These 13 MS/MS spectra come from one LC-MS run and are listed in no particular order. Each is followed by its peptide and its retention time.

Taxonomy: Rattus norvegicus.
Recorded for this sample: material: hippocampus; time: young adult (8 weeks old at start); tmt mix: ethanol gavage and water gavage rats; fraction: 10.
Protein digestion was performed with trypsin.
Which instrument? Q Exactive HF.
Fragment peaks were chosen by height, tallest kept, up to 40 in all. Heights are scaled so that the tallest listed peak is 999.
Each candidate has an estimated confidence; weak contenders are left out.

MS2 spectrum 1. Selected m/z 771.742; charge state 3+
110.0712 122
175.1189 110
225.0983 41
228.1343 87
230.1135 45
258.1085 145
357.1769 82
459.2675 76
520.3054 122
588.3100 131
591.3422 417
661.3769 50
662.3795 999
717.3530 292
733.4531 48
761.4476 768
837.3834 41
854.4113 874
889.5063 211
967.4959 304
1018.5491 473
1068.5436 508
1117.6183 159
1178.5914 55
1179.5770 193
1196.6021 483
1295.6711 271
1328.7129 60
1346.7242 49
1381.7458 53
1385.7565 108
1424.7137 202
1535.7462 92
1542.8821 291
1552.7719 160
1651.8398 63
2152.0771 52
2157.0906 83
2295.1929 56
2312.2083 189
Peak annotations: 175.1189 y1 +R, 459.2675 y4 +NVA, 588.3100 y5 +E, 717.3530 y6 +E, 854.4113 y7 +H, 967.4959 y8 +I, 1068.5436 y9 +T, 1196.6021 y10 +Q, 1295.6711 y11 +V, 1424.7137 y12 +E, 1552.7719 y13 +Q, 1651.8398 y14 +V, 520.3054 b2 +(tmtpro)-SQ, 591.3422 b3 +A, 662.3795 b4 +A, 761.4476 b5 +V, 889.5063 b6 +Q, 1018.5491 b7 +E, 1117.6183 b8 +V, 1346.7242 b10 +QT, 837.3834 y7-NH3, 1178.5914 y10-H2O, 1179.5770 y10-NH3, 1535.7462 y13-NH3, 1328.7129 b10-H2O, 733.4531 a5, 228.1343 int(VQ), 230.1135 int(QT), 258.1085 int(QE), 357.1769 int(VQE), 110.0712 imm(H)
Likeliest peptide: (tmtpro)-SQAAVQEVQTIHEENVAR
Probability: 99%
Elution time: 47.2 minutes

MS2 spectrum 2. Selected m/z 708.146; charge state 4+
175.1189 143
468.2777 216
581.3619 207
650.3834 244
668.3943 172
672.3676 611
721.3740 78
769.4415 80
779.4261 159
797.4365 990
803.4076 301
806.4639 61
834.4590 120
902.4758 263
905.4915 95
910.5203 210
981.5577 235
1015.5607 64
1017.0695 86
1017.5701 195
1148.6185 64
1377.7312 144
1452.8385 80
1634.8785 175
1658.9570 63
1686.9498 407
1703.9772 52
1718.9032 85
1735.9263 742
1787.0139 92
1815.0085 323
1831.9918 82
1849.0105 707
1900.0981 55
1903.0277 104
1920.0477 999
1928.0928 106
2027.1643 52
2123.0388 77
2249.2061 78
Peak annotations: 175.1189 y1 +R, 672.3676 y6, 803.4076 y7 +M, 902.4758 y8 +V, 1015.5607 y9 +I, 1377.7312 y12 +PHQ, 1634.8785 y14 +TR, 1735.9263 y15 +T, 1849.0105 y16 +I, 1920.0477 y17 +A, 1017.0695 y18 2+ +I, 2249.2061 y20 +SE, 468.2777 b1 +(tmtpro)-Y, 581.3619 b2 +I, 668.3943 b3 +S, 797.4365 b4 +E, 910.5203 b5 +I, 981.5577 b6 +A, 1452.8385 b10, 1686.9498 b12 +PH, 1815.0085 b13 +Q, 1928.0928 b14 +I, 2027.1643 b15 +V, 1718.9032 y15-NH3, 1831.9918 y16-NH3, 1903.0277 y17-NH3, 650.3834 b3-H2O, 779.4261 b4-H2O, 769.4415 a4, 1658.9570 a12, 1787.0139 a13, 1900.0981 a14, 1017.5701 y18 2+ M+1
Likeliest peptide: (tmtpro)-YISEIAITTRPHQIVMPSAIER
Probability: 99%
Elution time: 73.4 minutes

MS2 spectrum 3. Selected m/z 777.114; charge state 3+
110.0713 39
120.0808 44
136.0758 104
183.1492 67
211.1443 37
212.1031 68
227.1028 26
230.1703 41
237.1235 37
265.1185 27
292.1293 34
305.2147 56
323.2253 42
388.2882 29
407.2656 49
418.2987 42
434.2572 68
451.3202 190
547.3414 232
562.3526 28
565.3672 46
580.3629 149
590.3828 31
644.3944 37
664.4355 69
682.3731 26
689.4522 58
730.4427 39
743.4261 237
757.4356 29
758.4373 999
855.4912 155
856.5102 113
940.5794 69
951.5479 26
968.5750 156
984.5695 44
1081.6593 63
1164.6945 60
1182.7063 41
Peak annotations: 451.3202 y1 +K(tmtpro), 580.3629 y2 +E, 743.4261 y3 +Y, 856.5102 y4 +L, 984.5695 y5 +Q, 434.2572 b1 +(tmtpro)-E, 547.3414 b2 +L, 644.3944 b3 +P, 758.4373 b4 +N, 855.4912 b5 +P, 968.5750 b6 +L, 1081.6593 b7 +L, 1182.7063 b8 +T, 562.3526 y2-H2O, 951.5479 b6-NH3, 1164.6945 b8-H2O, 730.4427 a4, 940.5794 a6, 183.1492 int(LP-CO), 211.1443 int(LP), 212.1031 int(PN), 237.1235 int(TY-CO), 265.1185 int(TY), 292.1293 int(YQ), 136.0758 imm(Y), 305.2147 whole tag
Likeliest peptide: (tmtpro)-ELPNPLLTYQLYEK(tmtpro)
Probability: 99%
Elution time: 93.8 minutes

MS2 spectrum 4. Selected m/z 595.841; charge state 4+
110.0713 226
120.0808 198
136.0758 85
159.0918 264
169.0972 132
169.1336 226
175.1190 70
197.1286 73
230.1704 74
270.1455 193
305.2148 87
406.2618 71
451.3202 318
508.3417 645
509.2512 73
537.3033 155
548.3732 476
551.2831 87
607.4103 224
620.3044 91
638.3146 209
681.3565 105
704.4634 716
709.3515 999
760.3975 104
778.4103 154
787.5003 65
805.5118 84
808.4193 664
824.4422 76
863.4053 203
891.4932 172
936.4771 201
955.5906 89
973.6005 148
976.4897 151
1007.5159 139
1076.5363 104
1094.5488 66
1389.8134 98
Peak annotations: 451.3202 y1 +K(tmtpro), 508.3417 y2 +G, 607.4103 y3 +V, 704.4634 y4 +P, 805.5118 y5 +T, 973.6005 y7 +PA, 551.2831 b2 +(tmtpro)-MD, 638.3146 b3 +S, 709.3515 b4 +A, 808.4193 b5 +V, 936.4771 b6 +Q, 1007.5159 b7 +A, 1094.5488 b8 +S, 787.5003 y5-H2O, 955.5906 y7-H2O, 620.3044 b3-H2O, 1076.5363 b8-H2O, 681.3565 a4, 169.0972 int(PA), 169.1336 int(PV-CO), 197.1286 int(PV), 270.1455 int(PAT), 305.2148 whole tag
Likeliest peptide: (tmtpro)-MDSAVQASLSLPATPVGK(tmtpro)
Probability: 99%
Elution time: 85.3 minutes

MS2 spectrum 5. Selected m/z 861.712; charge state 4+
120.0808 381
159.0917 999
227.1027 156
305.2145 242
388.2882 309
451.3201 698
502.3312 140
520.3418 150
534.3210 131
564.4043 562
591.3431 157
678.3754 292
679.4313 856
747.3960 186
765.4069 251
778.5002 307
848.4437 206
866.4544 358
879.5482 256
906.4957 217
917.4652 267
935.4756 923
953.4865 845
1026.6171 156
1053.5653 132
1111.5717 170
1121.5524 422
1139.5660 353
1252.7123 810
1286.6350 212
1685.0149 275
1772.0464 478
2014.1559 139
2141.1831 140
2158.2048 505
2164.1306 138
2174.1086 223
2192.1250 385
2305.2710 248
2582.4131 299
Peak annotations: 451.3201 y1 +K(tmtpro), 564.4043 y2 +L, 679.4313 y3 +D, 778.5002 y4 +V, 879.5482 y5 +T, 1026.6171 y6 +F, 1252.7123 y8 +PE, 1685.0149 y9 +K(tmtpro), 1772.0464 y10 +S, 2014.1559 y12 +NQ, 2158.2048 y14 +GS, 2305.2710 y15 +F, 534.3210 b2 +(tmtpro)-TQ, 591.3431 b3 +G, 678.3754 b4 +S, 765.4069 b5 +S, 866.4544 b6 +T, 953.4865 b7 +S, 1139.5660 b8 +W, 1286.6350 b9 +F, 2192.1250 b15, 2141.1831 y14-NH3, 747.3960 b5-H2O, 848.4437 b6-H2O, 935.4756 b7-H2O, 1121.5524 b8-H2O, 2174.1086 b15-H2O, 1111.5717 a8, 2164.1306 a15, 227.1027 int(PE), 502.3312 int(SK(tmtpro)-H2O), 520.3418 int(SK(tmtpro)), 120.0808 imm(F), 159.0917 imm(W), 305.2145 whole tag
Likeliest peptide: (tmtpro)-TQGSSTSWFGSNQSK(tmtpro)PEFTVDLK(tmtpro)
Probability: 99%
Elution time: 81.1 minutes

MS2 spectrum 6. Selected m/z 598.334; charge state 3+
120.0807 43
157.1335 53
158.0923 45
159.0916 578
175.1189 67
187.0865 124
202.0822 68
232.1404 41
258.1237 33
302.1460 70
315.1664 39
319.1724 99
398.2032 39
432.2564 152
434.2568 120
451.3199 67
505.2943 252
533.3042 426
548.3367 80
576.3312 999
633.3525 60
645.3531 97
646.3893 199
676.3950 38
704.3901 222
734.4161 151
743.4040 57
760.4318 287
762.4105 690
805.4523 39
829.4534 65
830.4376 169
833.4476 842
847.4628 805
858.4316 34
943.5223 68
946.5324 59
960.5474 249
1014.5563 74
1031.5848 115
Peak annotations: 175.1189 y1 +R, 232.1404 y2 +G, 319.1724 y3 +S, 432.2564 y4 +I, 533.3042 y5 +T, 646.3893 y6 +L, 760.4318 y7 +N, 847.4628 y8 +S, 960.5474 y9 +I, 1031.5848 y10 +A, 434.2568 b1 +(tmtpro)-E, 505.2943 b2 +A, 576.3312 b3 +A, 762.4105 b4 +W, 833.4476 b5 +A, 946.5324 b6 +I, 158.0923 y1-NH3, 302.1460 y3-NH3, 743.4040 y7-NH3, 829.4534 y8-H2O, 830.4376 y8-NH3, 943.5223 y9-NH3, 1014.5563 y10-NH3, 548.3367 a3, 734.4161 a4, 805.4523 a5, 202.0822 int(SN), 258.1237 int(AW), 315.1664 int(ISN), 159.0916 imm(W)
Likeliest peptide: (tmtpro)-EAAWAISNLTISGR
Probability: 99%
Elution time: 83.1 minutes

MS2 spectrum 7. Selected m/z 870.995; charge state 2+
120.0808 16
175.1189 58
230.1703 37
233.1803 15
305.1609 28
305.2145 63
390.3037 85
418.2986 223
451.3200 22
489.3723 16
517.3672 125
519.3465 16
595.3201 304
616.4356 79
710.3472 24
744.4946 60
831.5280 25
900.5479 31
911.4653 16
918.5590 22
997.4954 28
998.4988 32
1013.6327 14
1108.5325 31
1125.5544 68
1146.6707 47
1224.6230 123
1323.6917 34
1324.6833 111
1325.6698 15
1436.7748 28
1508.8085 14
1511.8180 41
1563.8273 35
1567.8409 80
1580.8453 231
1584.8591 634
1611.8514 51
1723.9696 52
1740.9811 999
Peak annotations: 175.1189 y1 +R, 595.3201 y5, 710.3472 y6 +D, 997.4954 y9 +SSI, 1125.5544 y10 +Q, 1224.6230 y11 +V, 1323.6917 y12 +V, 418.2986 b1 +(tmtpro)-L, 517.3672 b2 +V, 616.4356 b3 +V, 744.4946 b4 +Q, 831.5280 b5 +S, 918.5590 b6 +S, 1146.6707 b8 +ID, 305.1609 y2-NH3, 1108.5325 y10-NH3, 900.5479 b6-H2O, 1013.6327 b7-H2O, 390.3037 a1, 489.3723 a2, 1740.9811 prec, 120.0808 imm(F), 305.2145 whole tag, 998.4988 y9 M+1
Likeliest peptide: (tmtpro)-LVVQSSIDSSVFR
Probability: 99%
Elution time: 80.5 minutes

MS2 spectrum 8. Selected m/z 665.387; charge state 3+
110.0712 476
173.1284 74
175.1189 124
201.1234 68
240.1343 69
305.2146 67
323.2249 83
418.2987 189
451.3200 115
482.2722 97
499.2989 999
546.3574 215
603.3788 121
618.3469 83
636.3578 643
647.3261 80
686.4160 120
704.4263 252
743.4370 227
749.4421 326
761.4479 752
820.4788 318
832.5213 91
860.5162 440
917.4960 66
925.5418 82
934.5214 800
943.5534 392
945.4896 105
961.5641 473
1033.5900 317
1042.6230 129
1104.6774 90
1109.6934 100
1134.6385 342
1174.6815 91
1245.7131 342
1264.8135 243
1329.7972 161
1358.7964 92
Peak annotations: 175.1189 y1 +R, 499.2989 y5, 636.3578 y6 +H, 749.4421 y7 +L, 820.4788 y8 +A, 934.5214 y9 +N, 1033.5900 y10 +V, 1134.6385 y11 +T, 418.2987 b1 +(tmtpro)-L, 546.3574 b2 +Q, 603.3788 b3 +G, 704.4263 b4 +T, 761.4479 b5 +G, 860.5162 b6 +V, 961.5641 b7 +T, 1174.6815 b9 +VN, 1245.7131 b10 +A, 1358.7964 b11 +L, 482.2722 y5-NH3, 917.4960 y9-NH3, 686.4160 b4-H2O, 743.4370 b5-H2O, 943.5534 b7-H2O, 1042.6230 b8-H2O, 832.5213 a6, 173.1284 int(VT-CO), 201.1234 int(VT), 110.0712 imm(H), 305.2146 whole tag
Likeliest peptide: (tmtpro)-LQGTGVTVNALHPGVAR
Probability: 99%
Elution time: 57.5 minutes

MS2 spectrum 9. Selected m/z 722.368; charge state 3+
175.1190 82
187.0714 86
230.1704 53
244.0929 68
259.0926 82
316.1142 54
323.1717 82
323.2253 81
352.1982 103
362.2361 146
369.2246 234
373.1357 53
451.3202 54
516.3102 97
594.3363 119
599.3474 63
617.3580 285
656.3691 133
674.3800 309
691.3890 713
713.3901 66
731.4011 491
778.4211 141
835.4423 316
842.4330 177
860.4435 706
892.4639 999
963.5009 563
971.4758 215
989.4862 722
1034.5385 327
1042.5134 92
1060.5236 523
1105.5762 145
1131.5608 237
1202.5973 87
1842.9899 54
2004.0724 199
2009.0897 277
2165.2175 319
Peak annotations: 175.1190 y1 +R, 369.2246 y3 +PP, 594.3363 y5 +PQ, 691.3890 y6 +P, 778.4211 y7 +S, 835.4423 y8 +G, 892.4639 y9 +G, 963.5009 y10 +A, 1034.5385 y11 +A, 1105.5762 y12 +A, 362.2361 b1 +(tmtpro)-G, 516.3102 b3 +PG, 617.3580 b4 +T, 674.3800 b5 +G, 731.4011 b6 +G, 860.4435 b7 +E, 989.4862 b8 +E, 1060.5236 b9 +A, 1131.5608 b10 +A, 1202.5973 b11 +A, 352.1982 y3-NH3, 599.3474 b4-H2O, 656.3691 b5-H2O, 713.3901 b6-H2O, 842.4330 b7-H2O, 971.4758 b8-H2O, 1042.5134 b9-H2O, 187.0714 int(GE), 244.0929 int(GGE), 259.0926 int(EE), 316.1142 int(GEE), 323.1717 int(PPQ), 373.1357 int(GGEE)
Likeliest peptide: (tmtpro)-GPGTGGEEAAAAGGSPPQPPR
Probability: 99%
Elution time: 41.1 minutes

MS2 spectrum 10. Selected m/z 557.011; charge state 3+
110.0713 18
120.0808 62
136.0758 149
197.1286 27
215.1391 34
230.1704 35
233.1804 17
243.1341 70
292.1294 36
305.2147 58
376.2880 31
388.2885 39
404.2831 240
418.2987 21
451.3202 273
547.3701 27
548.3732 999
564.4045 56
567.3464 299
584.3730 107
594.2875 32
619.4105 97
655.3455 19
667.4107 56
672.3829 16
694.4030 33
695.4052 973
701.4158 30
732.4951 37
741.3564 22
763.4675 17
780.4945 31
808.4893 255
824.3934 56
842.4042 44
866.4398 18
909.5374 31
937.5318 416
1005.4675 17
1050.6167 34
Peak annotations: 451.3202 y1 +K(tmtpro), 548.3732 y2 +P, 619.4105 y3 +A, 732.4951 y4 +L, 404.2831 b1 +(tmtpro)-V, 567.3464 b2 +Y, 695.4052 b3 +Q, 808.4893 b4 +I, 937.5318 b5 +E, 1050.6167 b6 +L, 376.2880 a1, 667.4107 a3, 780.4945 a4, 909.5374 a5, 215.1391 int(IE-CO), 243.1341 int(IE), 292.1294 int(YQ), 136.0758 imm(Y), 305.2147 whole tag
Likeliest peptide: (tmtpro)-VYQIELAPK(tmtpro)
Probability: 99%
Elution time: 75.8 minutes

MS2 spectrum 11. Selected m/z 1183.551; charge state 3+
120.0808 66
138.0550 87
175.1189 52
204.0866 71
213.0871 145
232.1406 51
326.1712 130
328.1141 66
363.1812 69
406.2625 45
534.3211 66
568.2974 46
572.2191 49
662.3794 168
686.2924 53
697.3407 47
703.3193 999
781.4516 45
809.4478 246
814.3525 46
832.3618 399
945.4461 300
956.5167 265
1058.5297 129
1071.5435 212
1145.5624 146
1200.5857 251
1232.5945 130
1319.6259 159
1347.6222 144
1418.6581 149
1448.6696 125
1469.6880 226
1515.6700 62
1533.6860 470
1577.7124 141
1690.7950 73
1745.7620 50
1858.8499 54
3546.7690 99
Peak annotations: 175.1189 y1 +R, 232.1406 y2 +G, 363.1812 y3 +M, 703.3193 y6 +PNE, 832.3618 y7 +E, 945.4461 y8 +L, 1058.5297 y9 +L, 1145.5624 y10 +S, 1232.5945 y11 +S, 1319.6259 y12 +S, 1448.6696 y13 +E, 1577.7124 y14 +E, 1690.7950 y15 +L, 406.2625 b1 +(tmtpro)-T, 534.3211 b2 +Q, 662.3794 b3 +Q, 809.4478 b4 +F, 956.5167 b5 +F, 1071.5435 b6 +D, 1200.5857 b7 +E, 1347.6222 b8 +M(ox), 1418.6581 b9 +A, 1533.6860 b10 +D, 1745.7620 b12 +PD, 1858.8499 b13 +L, 686.2924 y6-NH3, 814.3525 y7-H2O, 1469.6880 b10-CH4SO, 1515.6700 b10-H2O, 781.4516 a4, 213.0871 int(DP), 326.1712 int(PDL), 328.1141 int(DPD), 568.2974 int(PDLLE), 697.3407 int(PDLLEE), 120.0808 imm(F)
Likeliest peptide: (tmtpro)-TQQFFDEM(ox)ADPDLLEESSSLLEPNEMGR
Probability: 99%
Elution time: 98.1 minutes

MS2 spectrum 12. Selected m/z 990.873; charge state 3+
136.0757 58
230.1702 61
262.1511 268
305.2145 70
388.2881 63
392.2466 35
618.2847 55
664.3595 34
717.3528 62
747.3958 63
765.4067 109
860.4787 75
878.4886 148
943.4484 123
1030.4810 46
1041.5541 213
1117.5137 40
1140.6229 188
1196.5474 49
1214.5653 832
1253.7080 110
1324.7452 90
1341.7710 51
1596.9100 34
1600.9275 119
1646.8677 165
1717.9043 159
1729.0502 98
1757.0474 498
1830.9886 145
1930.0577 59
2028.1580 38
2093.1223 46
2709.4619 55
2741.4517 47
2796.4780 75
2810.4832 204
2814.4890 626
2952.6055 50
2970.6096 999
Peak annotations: 262.1511 y2 +SR, 618.2847 y6, 717.3528 y7 +V, 943.4484 y9 +PE, 1030.4810 y10 +S, 1117.5137 y11 +S, 1214.5653 y12 +P, 1646.8677 y13 +K(tmtpro), 1717.9043 y14 +A, 1830.9886 y15 +L, 1930.0577 y16 +V, 2093.1223 y17 +Y, 392.2466 b1 +(tmtpro)-S, 664.3595 b5, 765.4067 b6 +T, 878.4886 b7 +L, 1041.5541 b8 +Y, 1140.6229 b9 +V, 1253.7080 b10 +L, 1324.7452 b11 +A, 1757.0474 b12 +K(tmtpro), 2028.1580 b15 +PSS, 2709.4619 b22, 2796.4780 b23 +S, 1196.5474 y12-H2O, 747.3958 b6-H2O, 860.4787 b7-H2O, 1729.0502 a12, 2970.6096 prec, 136.0757 imm(Y), 305.2145 whole tag
Likeliest peptide: (tmtpro)-SGGGTTLYVLAK(tmtpro)PSSPEVSGPDSR
Probability: 99%
Elution time: 68.1 minutes

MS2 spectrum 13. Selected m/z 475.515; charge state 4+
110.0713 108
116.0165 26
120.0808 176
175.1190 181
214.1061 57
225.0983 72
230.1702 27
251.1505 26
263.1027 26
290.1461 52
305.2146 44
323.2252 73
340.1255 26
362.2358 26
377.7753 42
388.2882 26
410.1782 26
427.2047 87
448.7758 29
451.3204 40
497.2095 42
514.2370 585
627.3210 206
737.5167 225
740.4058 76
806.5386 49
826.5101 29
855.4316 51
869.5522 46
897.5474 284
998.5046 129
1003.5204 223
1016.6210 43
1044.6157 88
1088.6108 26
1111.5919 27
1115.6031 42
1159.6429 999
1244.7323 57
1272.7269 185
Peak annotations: 175.1190 y1 +R, 290.1461 y2 +D, 427.2047 y3 +H, 214.1061 y3 2+, 514.2370 y4 +S, 627.3210 y5 +I, 740.4058 y6 +L, 855.4316 y7 +D, 737.5167 b1 +(tmtpro)-K(tmtpro), 897.5474 b2 +C(cam), 1044.6157 b3 +F, 1159.6429 b4 +D, 1272.7269 b5 +L, 410.1782 y3-NH3, 497.2095 y4-NH3, 869.5522 a2, 1016.6210 a3, 1244.7323 a5, 225.0983 int(SH), 263.1027 int(FD), 340.1255 int(SHD), 110.0713 imm(H), 120.0808 imm(F), 305.2146 whole tag
Likeliest peptide: (tmtpro)-K(tmtpro)C(cam)FDLISHDR
Probability: 99%
Elution time: 48.3 minutes